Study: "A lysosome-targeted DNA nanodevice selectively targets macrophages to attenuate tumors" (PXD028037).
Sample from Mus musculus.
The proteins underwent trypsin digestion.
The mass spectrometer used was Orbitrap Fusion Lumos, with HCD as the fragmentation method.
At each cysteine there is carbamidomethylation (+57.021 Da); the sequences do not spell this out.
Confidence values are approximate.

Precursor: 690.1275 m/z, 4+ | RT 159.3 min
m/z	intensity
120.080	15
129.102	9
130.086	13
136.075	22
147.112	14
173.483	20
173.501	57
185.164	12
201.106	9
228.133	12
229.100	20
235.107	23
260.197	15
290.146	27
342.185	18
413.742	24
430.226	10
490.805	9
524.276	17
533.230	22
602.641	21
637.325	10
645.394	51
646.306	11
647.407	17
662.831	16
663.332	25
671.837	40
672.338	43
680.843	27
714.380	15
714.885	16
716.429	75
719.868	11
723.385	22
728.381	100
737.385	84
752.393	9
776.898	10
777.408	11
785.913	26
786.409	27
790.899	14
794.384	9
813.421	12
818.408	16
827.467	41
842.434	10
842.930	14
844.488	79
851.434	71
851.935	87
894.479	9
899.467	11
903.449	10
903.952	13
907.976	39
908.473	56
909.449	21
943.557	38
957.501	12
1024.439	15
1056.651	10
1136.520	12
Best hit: KAVAWLHDHAGSSIPMLVQAANSLLK - probable
PTMs: none
Theoretical neutral mass: 2756.4796 Da
Matched intensity: 69%
Bonds covered: 11 of 25
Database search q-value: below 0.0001
From protein: von Willebrand factor A domain-containing protein 5A (Vwa5a, Q99KC8)
Location: 758-783
Taxon: Mus musculus
Measured neutral mass: 2756.481 Da
Order not fixed by the main ion series: K1-S12, A21-L24
Peak labels: 129.102 [y1-18] | 130.086 [y1-17] | 147.112 [y1] | 201.106 [internal PM-28] | 228.133 [internal VQ] | 229.100 [internal PM] | 260.197 [y2] | 342.185 [internal IPM] | 413.742 [y8-18^2+] | 524.276 [b15^3+] | 637.325 [b12^2+] | 645.394 [y6] | 671.837 [b13-18^2+] | 672.338 [b13-17^2+] | 680.843 [b13^2+] | 716.429 [y7] | 728.381 [b14-18^2+] | 737.385 [b14^2+] | 776.898 [b15-18^2+] | 777.408 [b15-17^2+] | 785.913 [b15^2+] | 786.409 [b15^2+ M+1] | 827.467 [y8-17] | 842.434 [b16-18^2+] | 842.930 [b16-18^2+ M+1] | 844.488 [y8] | 851.434 [b16^2+] | 851.935 [b16^2+ M+1] | 899.467 [b17-17^2+] | 907.976 [b17^2+] | 908.473 [b17^2+ M+1] | 943.557 [y9] | 957.501 [b18^2+] | 1056.651 [y10]